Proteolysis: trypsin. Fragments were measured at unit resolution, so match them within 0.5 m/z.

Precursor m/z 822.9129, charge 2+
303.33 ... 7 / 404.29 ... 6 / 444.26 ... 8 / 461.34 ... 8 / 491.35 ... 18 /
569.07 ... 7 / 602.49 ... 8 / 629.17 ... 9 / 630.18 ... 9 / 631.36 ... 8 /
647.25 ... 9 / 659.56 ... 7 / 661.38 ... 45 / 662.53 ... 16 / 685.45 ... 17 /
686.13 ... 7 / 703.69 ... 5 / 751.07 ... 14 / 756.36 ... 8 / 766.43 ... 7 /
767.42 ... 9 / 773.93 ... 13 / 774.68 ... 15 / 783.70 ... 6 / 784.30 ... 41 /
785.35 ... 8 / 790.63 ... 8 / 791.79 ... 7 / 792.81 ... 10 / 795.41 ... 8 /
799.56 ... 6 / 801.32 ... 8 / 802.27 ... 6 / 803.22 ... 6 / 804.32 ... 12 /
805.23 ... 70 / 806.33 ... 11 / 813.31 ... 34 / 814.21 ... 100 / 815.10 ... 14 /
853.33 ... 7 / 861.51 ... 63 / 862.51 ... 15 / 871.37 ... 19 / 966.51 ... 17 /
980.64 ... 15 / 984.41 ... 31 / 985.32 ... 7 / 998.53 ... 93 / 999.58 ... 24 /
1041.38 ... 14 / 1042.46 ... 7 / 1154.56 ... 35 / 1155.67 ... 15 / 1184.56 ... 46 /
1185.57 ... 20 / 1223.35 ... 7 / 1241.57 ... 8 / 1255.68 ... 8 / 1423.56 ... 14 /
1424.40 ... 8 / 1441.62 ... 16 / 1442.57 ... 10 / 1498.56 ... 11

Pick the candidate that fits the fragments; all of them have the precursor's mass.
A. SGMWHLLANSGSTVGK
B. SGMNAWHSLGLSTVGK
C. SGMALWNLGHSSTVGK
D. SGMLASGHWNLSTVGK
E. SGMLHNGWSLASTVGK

Result: B, SGMNAWHSLGLSTVGK. Ion matches (b and y): 9 for A, 21 for B, 11 for C, 12 for D and 10 for E.

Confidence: high, 99%
Annotated peaks: 303.33 [y3]; 404.29 [y4]; 491.35 [y5]; 661.38 [y7]; 861.51 [y9]; 998.53 [y10]; 1184.56 [y11]; 1255.68 [y12]; 685.45 [y13++]; 751.07 [y14++]; 461.34 [b5]; 647.25 [b6]; 784.30 [b7]; 871.37 [b8]; 984.41 [b9]; 1041.38 [b10]; 1154.56 [b11]; 1241.57 [b12]; 1441.62 [b14]; 1498.56 [b15]; 980.64 [y10-H2O]; 444.26 [b5-NH3]; 629.17 [b6-H2O]; 630.18 [b6-NH3]; 766.43 [b7-H2O]; 767.42 [b7-NH3]; 853.33 [b8-H2O]; 966.51 [b9-H2O]; 814.21 [prec-H2O++]; 662.53 [y7 13C]; 785.35 [b7 13C]; 862.51 [y9 13C]; 985.32 [b9 13C]; 999.58 [y10 13C]; 1042.46 [b10 13C]; 1155.67 [b11 13C]; 1185.57 [y11 13C]; 1442.57 [b14 13C]